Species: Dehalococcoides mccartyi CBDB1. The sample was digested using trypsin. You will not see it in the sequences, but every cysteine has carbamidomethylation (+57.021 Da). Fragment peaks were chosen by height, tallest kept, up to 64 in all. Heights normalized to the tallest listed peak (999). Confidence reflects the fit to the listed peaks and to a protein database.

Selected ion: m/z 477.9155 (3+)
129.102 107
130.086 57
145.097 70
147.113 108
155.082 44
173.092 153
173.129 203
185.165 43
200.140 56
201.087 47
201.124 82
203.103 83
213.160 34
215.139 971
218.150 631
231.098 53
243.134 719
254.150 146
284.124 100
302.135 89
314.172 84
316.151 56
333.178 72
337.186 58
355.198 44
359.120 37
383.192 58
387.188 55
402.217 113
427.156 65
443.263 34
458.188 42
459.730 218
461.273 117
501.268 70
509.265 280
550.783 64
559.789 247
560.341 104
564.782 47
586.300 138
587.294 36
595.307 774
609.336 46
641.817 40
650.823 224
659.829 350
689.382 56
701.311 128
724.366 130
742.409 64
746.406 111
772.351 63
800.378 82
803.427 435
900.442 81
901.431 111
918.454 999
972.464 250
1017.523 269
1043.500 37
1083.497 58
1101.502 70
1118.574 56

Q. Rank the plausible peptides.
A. IEATVDGGEVKDAK
Chance of being right: 0.99

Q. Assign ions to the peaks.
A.
y1+	147.113
y2+	218.150
y3+	333.178
y4+	461.273
y5+	560.341
y6+	689.382
y7+	746.406
y8+	803.427
y8++	402.217
y9+	918.454
y9++	459.730
y10+	1017.523
y10++	509.265
y11+	1118.574
y11++	559.789
y12++	595.307
y13++	659.829
b2+	243.134
b3+	314.172
y1-H2O+	129.102
y1-NH3+	130.086
y2-H2O+	200.140
y2-NH3+	201.124
y3-NH3+	316.151
y4-H2O+	443.263
y9-H2O+	900.442
y9-NH3+	901.431
y11-H2O++	550.783
y12-H2O++	586.300
y13-H2O++	650.823
a2+	215.139
int(AT-CO)	145.097
int(AT-H2O)	155.082
int(AT)	173.092
int(EA)	201.087
int(EAT-H2O)	284.124
int(EAT)	302.135
int(DGGE)	359.120
int(ATVD)	387.188

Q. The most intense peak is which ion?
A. m/z 918.454: y9+, the last 9 residues (DGGEVKDAK), charge 1+.

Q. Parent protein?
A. Ni/Fe hydrogenase large subunit (hupL, A0A916KLL3), residues 18 to 31.

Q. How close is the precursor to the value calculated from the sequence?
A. The deviation from the calculated m/z of 477.9157 is -0.4 ppm.